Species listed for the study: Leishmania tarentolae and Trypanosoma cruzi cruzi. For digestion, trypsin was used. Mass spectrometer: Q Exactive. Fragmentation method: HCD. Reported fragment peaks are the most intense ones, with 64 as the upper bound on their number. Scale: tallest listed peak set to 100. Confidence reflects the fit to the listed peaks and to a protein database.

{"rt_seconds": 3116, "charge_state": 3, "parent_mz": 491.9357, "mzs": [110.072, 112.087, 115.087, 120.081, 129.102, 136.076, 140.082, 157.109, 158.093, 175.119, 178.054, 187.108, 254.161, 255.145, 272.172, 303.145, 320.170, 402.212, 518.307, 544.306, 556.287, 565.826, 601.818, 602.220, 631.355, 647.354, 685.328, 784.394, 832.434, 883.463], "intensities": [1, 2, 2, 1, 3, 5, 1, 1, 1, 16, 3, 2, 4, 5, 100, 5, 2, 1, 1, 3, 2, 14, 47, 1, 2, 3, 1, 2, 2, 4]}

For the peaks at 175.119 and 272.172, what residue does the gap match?
The peaks are 97.053 apart, matching proline (P) with residue mass 97.053.

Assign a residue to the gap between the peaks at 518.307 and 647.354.
The match is glutamate (E): gap 129.047, residue mass 129.043.

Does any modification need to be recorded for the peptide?
No, none.

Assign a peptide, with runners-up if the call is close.
YRVVEANVRDPR, probability 0.99

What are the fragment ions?
imm R-NH3: 112.087
imm Y: 136.076
y1-H2O: 157.109
y1-NH3: 158.093
y1: 175.119
y2-H2O: 254.161
y2-NH3: 255.145
y2: 272.172
b2-NH3: 303.145
b2: 320.170
b3-NH3: 402.212
b4: 518.307
b9(2+): 544.306
b10(2+): 601.818
b5: 647.354
b7: 832.434

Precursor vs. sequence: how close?
m/z calculated: 491.9355. Resulting error: +0.3 ppm.